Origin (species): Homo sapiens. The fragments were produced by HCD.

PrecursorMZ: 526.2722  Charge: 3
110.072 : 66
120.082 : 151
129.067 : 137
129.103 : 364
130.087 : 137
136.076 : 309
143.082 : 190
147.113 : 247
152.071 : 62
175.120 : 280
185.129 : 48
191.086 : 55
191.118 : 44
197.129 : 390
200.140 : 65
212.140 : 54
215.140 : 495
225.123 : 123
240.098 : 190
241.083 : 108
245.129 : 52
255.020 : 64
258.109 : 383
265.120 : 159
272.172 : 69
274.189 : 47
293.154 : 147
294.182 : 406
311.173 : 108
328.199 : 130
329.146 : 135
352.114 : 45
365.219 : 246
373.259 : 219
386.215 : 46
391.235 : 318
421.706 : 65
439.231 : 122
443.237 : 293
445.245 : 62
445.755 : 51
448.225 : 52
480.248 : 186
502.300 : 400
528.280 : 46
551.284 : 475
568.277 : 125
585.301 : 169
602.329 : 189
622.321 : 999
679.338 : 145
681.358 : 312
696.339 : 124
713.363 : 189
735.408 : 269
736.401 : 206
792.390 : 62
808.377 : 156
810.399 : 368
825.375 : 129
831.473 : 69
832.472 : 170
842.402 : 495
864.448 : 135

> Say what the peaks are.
{"immonium F": 120.082, "y1-H2O": 129.103, "y1-NH3": 130.087, "int AA": 143.082, "y1": 147.113, "int LA": 185.129, "b2": 200.140, "int QE-H2O": 240.098, "int QE": 258.109, "b5++": 293.154, "y2": 294.182, "b3-NH3": 311.173, "b3": 328.199, "int AADA": 329.146, "y3": 365.219, "b7++": 421.706, "b4-NH3": 439.231, "y4": 480.248, "y5": 551.284, "b5-NH3": 568.277, "b5": 585.301, "y6": 622.321, "b6-NH3": 696.339, "b6": 713.363, "y7": 735.408, "b7-NH3": 825.375, "b7": 842.402, "y8": 864.448}

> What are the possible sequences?
#1 KAQQEQELAADAFK | 99%

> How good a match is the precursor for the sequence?
Computed m/z 526.2704, giving +3.5 ppm error.

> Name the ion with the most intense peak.
You are looking at y6 at m/z 622.321, which corresponds to the last 6 residues (AADAFK), charge 1+.